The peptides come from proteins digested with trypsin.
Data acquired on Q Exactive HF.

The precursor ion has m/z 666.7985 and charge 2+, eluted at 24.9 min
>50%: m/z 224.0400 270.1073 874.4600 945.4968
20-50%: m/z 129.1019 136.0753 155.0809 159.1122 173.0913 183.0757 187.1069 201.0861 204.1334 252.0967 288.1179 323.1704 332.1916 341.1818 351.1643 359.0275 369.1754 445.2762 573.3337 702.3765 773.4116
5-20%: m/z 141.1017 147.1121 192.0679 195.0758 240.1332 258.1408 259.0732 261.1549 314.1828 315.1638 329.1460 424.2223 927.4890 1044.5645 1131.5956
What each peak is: y1 (147.1121), y2 (261.1549), y3 (424.2223), y1-H2O (129.1019), b2-H2O (259.0732), immonium Y (136.0753)
ID: EM[+15.9949]YGNANLYNK
Estimated probability: 90%
Modified residues: oxidation on M2 | Share of listed intensity explained: 8% | Cleavages seen: 3 of 10 | Measured neutral mass: 1331.582 Da
Probable co-eluting peptide: EASVATAEQLQGK, 2+, precursor 666.35. Ions: b2 (201.0861), y2 (204.1334), b3 (288.1179), y3 (332.1916), y4 (445.2762), y5 (573.3337), y6 (702.3765), y7 (773.4116), y8 (874.4600), y9 (945.4968), y10 (1044.5645), y11 (1131.5956)